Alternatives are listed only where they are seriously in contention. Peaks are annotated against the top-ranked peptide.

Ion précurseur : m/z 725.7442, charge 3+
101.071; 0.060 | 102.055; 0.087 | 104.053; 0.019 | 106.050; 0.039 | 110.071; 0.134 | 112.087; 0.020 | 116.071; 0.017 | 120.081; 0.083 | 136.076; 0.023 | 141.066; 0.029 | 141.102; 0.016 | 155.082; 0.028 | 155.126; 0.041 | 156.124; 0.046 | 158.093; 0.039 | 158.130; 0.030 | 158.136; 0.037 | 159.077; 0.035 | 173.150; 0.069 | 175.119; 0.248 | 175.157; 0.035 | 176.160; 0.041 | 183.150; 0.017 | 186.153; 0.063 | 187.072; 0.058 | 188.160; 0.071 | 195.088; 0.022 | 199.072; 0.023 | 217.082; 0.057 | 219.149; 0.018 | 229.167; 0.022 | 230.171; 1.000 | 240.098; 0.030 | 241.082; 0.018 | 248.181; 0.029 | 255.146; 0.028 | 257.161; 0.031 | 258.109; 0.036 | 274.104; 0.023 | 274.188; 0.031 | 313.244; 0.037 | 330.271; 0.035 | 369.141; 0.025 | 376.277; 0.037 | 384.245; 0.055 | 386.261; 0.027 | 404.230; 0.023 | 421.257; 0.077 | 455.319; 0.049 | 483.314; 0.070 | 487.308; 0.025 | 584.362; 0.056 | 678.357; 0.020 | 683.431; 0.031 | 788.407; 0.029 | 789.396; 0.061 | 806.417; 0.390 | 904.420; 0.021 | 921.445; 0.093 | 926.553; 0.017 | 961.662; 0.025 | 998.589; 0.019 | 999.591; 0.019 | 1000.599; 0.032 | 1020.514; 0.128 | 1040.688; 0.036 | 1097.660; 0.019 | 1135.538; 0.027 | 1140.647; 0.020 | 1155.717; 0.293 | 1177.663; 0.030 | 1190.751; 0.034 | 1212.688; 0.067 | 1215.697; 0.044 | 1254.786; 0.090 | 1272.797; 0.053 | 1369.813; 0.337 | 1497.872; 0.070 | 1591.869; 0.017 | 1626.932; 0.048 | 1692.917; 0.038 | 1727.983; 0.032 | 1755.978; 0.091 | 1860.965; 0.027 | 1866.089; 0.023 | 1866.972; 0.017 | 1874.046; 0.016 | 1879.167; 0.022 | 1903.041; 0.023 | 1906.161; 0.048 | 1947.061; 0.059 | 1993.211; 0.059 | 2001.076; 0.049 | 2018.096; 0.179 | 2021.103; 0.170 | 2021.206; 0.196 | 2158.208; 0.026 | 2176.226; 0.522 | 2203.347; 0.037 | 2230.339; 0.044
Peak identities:
175.119,y1 +R
274.188,y2 +V
421.257,y3 +F
678.357,y5 +QE
806.417,y6 +Q
921.445,y7 +N(deam)
1020.514,y8 +V
1135.538,y9 +D
1591.869,y11 +VK(tmt)
1692.917,y12 +T
384.245,b2 +(tmt)-PG
483.314,b3 +V
584.362,b4 +T
683.431,b5 +V
1040.688,b6 +K(tmt)
1155.717,b7 +D
1254.786,b8 +V
1369.813,b9 +N(deam)
1497.872,b10 +Q
158.093,y1-NH3
257.161,y2-NH3
404.230,y3-NH3
788.407,y6-H2O
789.396,y6-NH3
904.420,y7-NH3
455.319,a3
101.071,imm(Q)
102.055,imm(E)
112.087,imm(R-NH3)
120.081,imm(F)
230.171,intact tag
Top hit: (tmt)-PGVTVK(tmt)DVN(deam)QQEFVR
Conf.: 0.99
Modified residues: a TMT 6/10/11-plex tag on the N-terminus, a TMT 6/10/11-plex tag on K6 and deamidation on N9
Formula: C91[13C]8H161N23[15N]2O29
Precursor mass error: +0.3 ppm
Intensity explained: 51%
Backbone bonds with an ion: 12 of 14
Protein match: Small ribosomal subunit protein eS19 (RPS19, P39019)
Protein's organism: Homo sapiens
Measured neutral mass: 2174.211 Da
Stretches of unproven order: P1-G2, Q11-E12

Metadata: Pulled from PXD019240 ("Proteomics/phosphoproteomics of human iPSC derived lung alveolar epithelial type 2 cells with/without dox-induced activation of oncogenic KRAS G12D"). Sample source (organism): Homo sapiens. Sample details: strain: iPSC line with NKX2-1 GFP and SFTPC tdTomato reporters; material: iPSC-derived alveolar epithelial type 2 cells; genotype: doxycycline-inducible KRAS G12D in AAVS1; extract: whole proteome; tmt mix: doxycycline vs vehicle. Enzyme: trypsin. The mass spectrometer used for acquisition was Q Exactive HF-X. Peaks come from MaxQuant's processed lists, in which most multiply charged fragments are given as 1+.